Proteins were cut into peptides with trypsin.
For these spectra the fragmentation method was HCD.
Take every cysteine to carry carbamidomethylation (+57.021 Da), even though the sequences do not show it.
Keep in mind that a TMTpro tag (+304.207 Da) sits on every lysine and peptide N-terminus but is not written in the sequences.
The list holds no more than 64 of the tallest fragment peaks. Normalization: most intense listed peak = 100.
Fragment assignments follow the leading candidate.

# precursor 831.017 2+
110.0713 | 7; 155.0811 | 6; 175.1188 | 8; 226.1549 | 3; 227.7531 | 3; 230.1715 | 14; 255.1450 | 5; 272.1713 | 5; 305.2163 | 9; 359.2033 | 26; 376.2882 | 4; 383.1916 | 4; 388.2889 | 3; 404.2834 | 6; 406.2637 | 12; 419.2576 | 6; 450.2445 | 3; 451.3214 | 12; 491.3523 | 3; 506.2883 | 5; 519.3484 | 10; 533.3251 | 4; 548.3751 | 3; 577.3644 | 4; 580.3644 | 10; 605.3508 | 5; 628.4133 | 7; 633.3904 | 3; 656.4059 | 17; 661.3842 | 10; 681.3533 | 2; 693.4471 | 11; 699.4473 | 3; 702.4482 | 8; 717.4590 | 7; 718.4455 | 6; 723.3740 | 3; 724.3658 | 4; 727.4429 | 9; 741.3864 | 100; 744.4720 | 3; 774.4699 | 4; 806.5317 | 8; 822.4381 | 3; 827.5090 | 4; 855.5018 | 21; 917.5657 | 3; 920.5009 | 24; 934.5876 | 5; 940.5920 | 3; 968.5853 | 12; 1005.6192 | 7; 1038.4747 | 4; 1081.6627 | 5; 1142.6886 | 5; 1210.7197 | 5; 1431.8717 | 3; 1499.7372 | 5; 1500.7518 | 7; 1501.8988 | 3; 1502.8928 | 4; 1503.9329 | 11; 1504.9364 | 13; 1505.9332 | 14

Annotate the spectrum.
451.32 (y1) | 580.36 (y2) | 693.45 (y3) | 806.53 (y4) | 934.59 (y5) | 1005.62 (y6) | 1142.69 (y7) | 406.26 (b1) | 519.35 (b2) | 656.41 (b3) | 727.44 (b4) | 855.50 (b5) | 968.59 (b6) | 1081.66 (b7) | 1210.72 (b8) | 917.57 (y5-NH3) | 491.35 (a2) | 628.41 (a3) | 699.45 (a4) | 827.51 (a5) | 940.59 (a6) | 450.24 (LHAQ internal) | 110.07 (imm. H) | 305.22 (cleaved tag)

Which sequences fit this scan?
TLHAQIIEK (99%)